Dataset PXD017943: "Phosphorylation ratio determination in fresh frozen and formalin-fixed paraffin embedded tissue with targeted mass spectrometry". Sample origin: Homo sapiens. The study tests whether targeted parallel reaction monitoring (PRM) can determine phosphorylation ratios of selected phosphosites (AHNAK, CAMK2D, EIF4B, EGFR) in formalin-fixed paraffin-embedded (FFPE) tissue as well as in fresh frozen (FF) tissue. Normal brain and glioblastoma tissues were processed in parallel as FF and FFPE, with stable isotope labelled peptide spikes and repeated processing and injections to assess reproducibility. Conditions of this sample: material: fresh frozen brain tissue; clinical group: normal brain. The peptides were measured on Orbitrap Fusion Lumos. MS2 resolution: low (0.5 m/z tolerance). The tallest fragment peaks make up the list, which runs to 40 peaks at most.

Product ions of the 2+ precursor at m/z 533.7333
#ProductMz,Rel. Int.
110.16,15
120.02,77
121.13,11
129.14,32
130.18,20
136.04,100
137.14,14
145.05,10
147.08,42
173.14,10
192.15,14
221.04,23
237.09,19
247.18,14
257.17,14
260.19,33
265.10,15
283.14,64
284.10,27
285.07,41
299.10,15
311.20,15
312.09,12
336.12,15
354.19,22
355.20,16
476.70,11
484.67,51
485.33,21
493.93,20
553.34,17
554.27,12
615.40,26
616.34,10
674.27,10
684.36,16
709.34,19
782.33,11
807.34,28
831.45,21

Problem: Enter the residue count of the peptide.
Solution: A total of 8 residues.

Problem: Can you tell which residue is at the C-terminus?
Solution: Lysine, K.

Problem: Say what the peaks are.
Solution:
| m/z | ion |
|---|---|
| 120.02 | immonium F |
| 484.67 | prec-H3PO4++ |
| 147.08 | y1+ |
| 285.07 | b2+ |
| 260.19 | y2+ |
| 129.14 | y1-H2O+ |
| 807.34 | b6+ |
| 615.40 | y5+ |
| 354.19 | b3-H3PO4+ |
| 831.45 | y7-H3PO4+ |
| 709.34 | b6-H3PO4+ |
| 684.36 | y6-H3PO4+ |
| 257.17 | a2+ |
| 782.33 | y6+ |
| 616.34 | y5+ 13C |

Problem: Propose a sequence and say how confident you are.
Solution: HFS[Phospho]PEELK
Confidence: 99%
Competing matches: nothing close

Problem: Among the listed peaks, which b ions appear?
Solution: b2 and b6.

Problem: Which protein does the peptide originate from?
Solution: Alpha-crystallin B chain (CRYAB, P02511), residues 83 to 90.

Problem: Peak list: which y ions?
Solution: y1, y2, y5 and y6.